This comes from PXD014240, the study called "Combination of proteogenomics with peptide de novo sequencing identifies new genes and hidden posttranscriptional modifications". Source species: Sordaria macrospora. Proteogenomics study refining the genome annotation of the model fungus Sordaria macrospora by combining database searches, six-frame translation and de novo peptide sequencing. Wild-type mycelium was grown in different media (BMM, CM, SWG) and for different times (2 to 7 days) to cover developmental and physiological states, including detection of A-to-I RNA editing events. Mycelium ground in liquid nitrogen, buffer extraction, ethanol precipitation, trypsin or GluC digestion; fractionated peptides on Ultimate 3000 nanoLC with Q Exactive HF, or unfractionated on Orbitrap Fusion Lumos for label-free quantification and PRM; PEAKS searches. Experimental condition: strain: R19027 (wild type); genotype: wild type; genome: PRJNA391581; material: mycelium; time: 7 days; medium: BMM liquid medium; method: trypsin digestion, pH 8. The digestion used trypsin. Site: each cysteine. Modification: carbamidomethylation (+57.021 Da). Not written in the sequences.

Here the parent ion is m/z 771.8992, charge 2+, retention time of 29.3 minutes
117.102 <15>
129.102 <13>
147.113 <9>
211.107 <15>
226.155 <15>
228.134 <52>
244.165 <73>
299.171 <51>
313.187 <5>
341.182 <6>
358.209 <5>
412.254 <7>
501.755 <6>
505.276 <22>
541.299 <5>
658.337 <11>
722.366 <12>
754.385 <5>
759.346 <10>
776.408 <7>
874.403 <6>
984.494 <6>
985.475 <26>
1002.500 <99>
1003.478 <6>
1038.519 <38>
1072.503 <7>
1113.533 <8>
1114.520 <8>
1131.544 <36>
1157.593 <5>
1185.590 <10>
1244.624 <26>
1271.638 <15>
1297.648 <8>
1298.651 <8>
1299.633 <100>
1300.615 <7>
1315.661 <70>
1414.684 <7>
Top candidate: VQALEPERDFNPK
ID confidence: 99%
Close rivals: none
PTMs: none | Molecular formula: C68H107N19O22 | Theoretical neutral mass: 1541.7838 Da | Error: +0.0 ppm | Cleavages seen: 10 of 12 | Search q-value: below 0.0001 | Measured neutral mass: 1541.784 Da | Stretches of unproven order: P6-E7, R8-D9
Assigned peaks: [(129.102, "y1-H2O"), (147.113, "y1"), (211.107, "b2-NH3"), (226.155, "y2-H2O"), (228.134, "b2"), (244.165, "y2"), (299.171, "b3"), (313.187, "internal-QAL"), (341.182, "y3-NH3"), (358.209, "y3"), (412.254, "b4"), (501.755, "y8^2"), (505.276, "y4"), (541.299, "b5"), (658.337, "y11^2"), (722.366, "y12^2"), (759.346, "internal-PERDFN"), (776.408, "y6"), (984.494, "y8-H2O"), (985.475, "y8-NH3"), (1002.500, "y8"), (1038.519, "b9"), (1113.533, "y9-H2O"), (1114.520, "y9-NH3"), (1131.544, "y9"), (1157.593, "a10"), (1185.590, "b10"), (1244.624, "y10"), (1271.638, "a11"), (1297.648, "y11-H2O"), (1298.651, "y11-H2O isotope"), (1299.633, "b11"), (1315.661, "y11")]